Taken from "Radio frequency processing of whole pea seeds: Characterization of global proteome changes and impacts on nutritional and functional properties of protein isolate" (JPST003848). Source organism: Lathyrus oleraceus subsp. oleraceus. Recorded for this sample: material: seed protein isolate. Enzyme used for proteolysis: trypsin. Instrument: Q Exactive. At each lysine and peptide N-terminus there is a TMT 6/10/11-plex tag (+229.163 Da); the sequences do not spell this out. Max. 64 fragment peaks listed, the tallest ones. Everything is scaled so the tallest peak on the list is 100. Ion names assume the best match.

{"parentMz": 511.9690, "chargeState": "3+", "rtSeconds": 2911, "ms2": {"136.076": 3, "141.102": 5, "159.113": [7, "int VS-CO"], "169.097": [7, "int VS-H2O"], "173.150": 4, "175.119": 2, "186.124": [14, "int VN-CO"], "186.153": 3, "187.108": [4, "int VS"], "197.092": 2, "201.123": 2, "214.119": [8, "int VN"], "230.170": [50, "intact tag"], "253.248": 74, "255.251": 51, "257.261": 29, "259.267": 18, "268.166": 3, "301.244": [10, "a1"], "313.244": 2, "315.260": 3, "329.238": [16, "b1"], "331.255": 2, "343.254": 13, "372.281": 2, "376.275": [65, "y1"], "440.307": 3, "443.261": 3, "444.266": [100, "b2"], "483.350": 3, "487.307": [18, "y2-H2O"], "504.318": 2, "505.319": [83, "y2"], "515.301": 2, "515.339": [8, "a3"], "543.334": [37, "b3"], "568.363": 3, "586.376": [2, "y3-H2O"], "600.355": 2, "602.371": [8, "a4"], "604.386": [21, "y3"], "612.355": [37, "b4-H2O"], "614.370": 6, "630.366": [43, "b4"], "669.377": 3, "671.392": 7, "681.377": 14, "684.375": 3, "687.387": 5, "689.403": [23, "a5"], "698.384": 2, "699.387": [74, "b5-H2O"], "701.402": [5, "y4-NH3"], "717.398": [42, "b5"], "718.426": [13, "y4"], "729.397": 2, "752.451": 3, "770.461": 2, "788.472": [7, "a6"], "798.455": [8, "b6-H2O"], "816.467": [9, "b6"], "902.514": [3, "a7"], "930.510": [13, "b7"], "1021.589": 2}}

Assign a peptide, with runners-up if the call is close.
VDVSSVNVEK
Reliability: 0.99

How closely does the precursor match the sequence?
Expected m/z 511.9678; deviation +2.3 ppm.